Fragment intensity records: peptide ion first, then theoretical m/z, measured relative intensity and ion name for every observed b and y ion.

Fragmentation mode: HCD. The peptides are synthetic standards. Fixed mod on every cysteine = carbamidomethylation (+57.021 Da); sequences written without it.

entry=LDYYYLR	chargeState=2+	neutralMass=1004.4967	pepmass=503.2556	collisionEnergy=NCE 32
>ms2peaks
175.119; 39 "y1"
229.118; 41 "b2"
288.203; 10 "y2"
389.200; 5 "y5++"
392.182; 7 "b3"
451.266; 56 "y3"
614.330; 65 "y4"
777.393; 100 "y5"
892.420; 68 "y6"

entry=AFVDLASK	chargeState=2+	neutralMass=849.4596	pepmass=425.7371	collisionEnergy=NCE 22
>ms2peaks
147.113; 1 "y1"
219.113; 38 "b2"
234.145; 3 "y2"
305.182; 3 "y3"
316.684; 3 "y6++"
318.181; 3 "b3"
390.219; 10 "y7++"
418.266; 6 "y4"
433.208; 1 "b4"
533.293; 27 "y5"
546.292; 1 "b5"
617.329; 1 "b6"
632.361; 100 "y6"
779.430; 7 "y7"

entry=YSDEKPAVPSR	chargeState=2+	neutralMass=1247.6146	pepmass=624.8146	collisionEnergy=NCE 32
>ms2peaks
175.119; 3 "y1"
251.103; 4 "b2"
262.151; 1 "y2"
313.685; 3 "y6++"
359.204; 14 "y3"
366.130; 10 "b3"
377.732; 5 "y7++"
442.253; 2 "y8++"
458.272; 2 "y4"
494.243; 1 "b9++"
495.172; 8 "b4"
499.767; 4 "y9++"
529.309; 4 "y5"
543.283; 9 "y10++"
623.267; 2 "b5"
626.362; 100 "y6"
720.320; 1 "b6"
754.457; 8 "y7"
791.357; 1 "b7"
883.500; 3 "y8"
890.425; 3 "b8"
987.478; 1 "b9"
998.527; 4 "y9"
1074.510; 1 "b10"
1085.559; 1 "y10"

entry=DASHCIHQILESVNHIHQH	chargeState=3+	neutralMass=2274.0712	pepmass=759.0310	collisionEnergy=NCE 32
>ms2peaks
156.077; 100 "y1"
187.071; 5 "b2"
284.135; 6 "y2"
411.172; 10 "b7++"
421.194; 21 "y3"
475.201; 53 "b8++"
486.244; 5 "y8++"
531.743; 19 "b9++"
534.278; 5 "y4"
571.193; 6 "b5"
588.285; 11 "b10++"
652.806; 9 "b11++"
671.337; 7 "y5"
684.277; 9 "b6"
696.322; 6 "b12++"
785.380; 10 "y6"
802.878; 5 "b14++"
821.336; 17 "b7"
932.965; 6 "y15++"
971.481; 6 "y8"
996.479; 6 "b17++"
1100.523; 10 "y9"
1213.607; 6 "y10"

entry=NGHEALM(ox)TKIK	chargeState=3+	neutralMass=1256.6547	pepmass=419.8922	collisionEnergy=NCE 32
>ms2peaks
147.113; 100 "y1"
260.197; 85 "y2"
309.131; 24 "b3"
388.292; 34 "y3"
438.173; 27 "b4"
489.340; 75 "y4"
509.210; 91 "b5"
543.802; 11 "y9++"
622.294; 46 "b6"
636.375; 33 "y5"

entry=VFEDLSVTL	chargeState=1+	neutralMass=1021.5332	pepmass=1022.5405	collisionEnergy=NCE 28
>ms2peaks
132.102; 1 "y1"
233.150; 16 "y2"
247.144; 43 "b2"
332.218; 3 "y3"
376.187; 25 "b3"
419.250; 3 "y4"
491.214; 100 "b4"
532.334; 3 "y5"
604.298; 44 "b5"
647.361; 1 "y6"
691.330; 39 "b6"
776.404; 1 "y7"
790.398; 11 "b7"
891.446; 11 "b8"

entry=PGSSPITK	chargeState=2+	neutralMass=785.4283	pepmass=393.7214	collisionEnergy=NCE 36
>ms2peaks
147.113; 53 "y1"
155.081; 36 "b2"
242.114; 12 "b3"
248.160; 100 "y2"
329.146; 45 "b4"
361.245; 4 "y3"
426.198; 39 "b5"
458.297; 64 "y4"
545.329; 15 "y5"
632.361; 15 "y6"
689.383; 79 "y7"

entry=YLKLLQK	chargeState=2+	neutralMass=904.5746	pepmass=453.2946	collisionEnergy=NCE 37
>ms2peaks
147.113; 55 "y1"
275.171; 47 "y2"
277.155; 15 "b2"
315.221; 7 "y5++"
371.763; 11 "y6++"
388.255; 55 "y3"
405.250; 10 "b3"
501.340; 81 "y4"
518.334; 35 "b4"
629.434; 100 "y5"
631.418; 8 "b5"
742.519; 36 "y6"

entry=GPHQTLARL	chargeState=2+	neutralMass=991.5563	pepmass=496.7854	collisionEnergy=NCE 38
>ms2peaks
132.102; 2 "y1"
155.081; 9 "b2"
288.203; 4 "y2"
292.140; 24 "b3"
359.240; 11 "y3"
419.748; 24 "y7++"
420.199; 3 "b4"
431.238; 2 "b8++"
468.275; 2 "y8++"
472.324; 14 "y4"
521.247; 2 "b5"
573.372; 62 "y5"
634.331; 1 "b6"
701.430; 100 "y6"
838.489; 49 "y7"

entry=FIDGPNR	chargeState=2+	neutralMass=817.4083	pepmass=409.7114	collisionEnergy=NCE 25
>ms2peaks
175.119; 1 "y1"
261.160; 12 "b2"
336.177; 1 "y6++"
376.187; 3 "b3"
386.215; 4 "y3"
443.236; 39 "y4"
558.263; 100 "y5"
671.347; 11 "y6"

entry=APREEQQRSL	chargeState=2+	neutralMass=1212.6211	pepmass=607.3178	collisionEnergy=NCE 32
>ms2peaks
325.198; 65 "b3"
498.254; 87 "b8++"
523.273; 34 "y8++"
541.771; 55 "b9++"
571.799; 45 "y9++"
583.283; 56 "b5"
631.352; 47 "y5"
711.342; 54 "b6"
839.401; 33 "b7"
889.437; 100 "y7"